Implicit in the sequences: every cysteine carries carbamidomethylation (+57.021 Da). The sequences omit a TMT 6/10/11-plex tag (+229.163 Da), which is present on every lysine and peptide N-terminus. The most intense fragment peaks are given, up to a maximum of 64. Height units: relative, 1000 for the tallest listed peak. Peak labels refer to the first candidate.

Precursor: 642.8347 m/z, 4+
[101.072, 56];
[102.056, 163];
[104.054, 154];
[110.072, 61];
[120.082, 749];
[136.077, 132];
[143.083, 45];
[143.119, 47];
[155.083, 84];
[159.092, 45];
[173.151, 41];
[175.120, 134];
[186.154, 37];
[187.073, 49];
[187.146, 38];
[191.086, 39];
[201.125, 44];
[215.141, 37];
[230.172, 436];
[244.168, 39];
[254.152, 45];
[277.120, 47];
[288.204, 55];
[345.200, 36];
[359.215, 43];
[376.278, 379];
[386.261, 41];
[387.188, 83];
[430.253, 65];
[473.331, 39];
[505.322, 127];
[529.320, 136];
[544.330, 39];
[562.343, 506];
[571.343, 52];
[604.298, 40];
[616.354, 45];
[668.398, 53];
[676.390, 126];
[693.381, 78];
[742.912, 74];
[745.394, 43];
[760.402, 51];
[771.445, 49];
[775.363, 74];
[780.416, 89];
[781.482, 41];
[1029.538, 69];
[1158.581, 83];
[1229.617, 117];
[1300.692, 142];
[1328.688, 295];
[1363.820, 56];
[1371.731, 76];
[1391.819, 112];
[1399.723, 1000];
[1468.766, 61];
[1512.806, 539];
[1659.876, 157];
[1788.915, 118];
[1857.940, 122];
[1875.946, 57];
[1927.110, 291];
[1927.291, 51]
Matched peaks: {"y1": 376.28, "y2": 505.32, "y3": 562.34, "y4": 693.38, "y5": 780.42, "b1": 359.22, "b6": 1029.54, "b7": 1158.58, "b8": 1229.62, "b9": 1328.69, "b10": 1399.72, "b11": 1512.81, "b12": 1659.88, "b13": 1788.92, "b14": 1875.95, "y3-H2O": 544.33, "b14-H2O": 1857.94, "a9": 1300.69, "a10": 1371.73, "int(GE)": 187.07, "int(FE)": 277.12, "E immonium": 102.06, "M immonium": 104.05, "F immonium": 120.08, "W immonium": 159.09, "intact tag": 230.17}
Sequence: EVWNRDEAVALFESMGEK, 0.99
Chemical formula: C108[13C]8H180N26[15N]2O35S
Precursor error: +0.0 ppm
Cleavages seen: 13 of 17
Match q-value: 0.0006
Observed mass: 2567.310 Da
Order not shown by the fragments: V2-D6

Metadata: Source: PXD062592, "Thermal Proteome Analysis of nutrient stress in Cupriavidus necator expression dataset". The material is from Cupriavidus necator H16. Conditions of this sample: strain: H16; material: cells. Digestion enzyme: trypsin. The mass spectrometer used for acquisition was Q Exactive. Where isotope peaks gave a fragment's charge, it was converted to its singly charged m/z.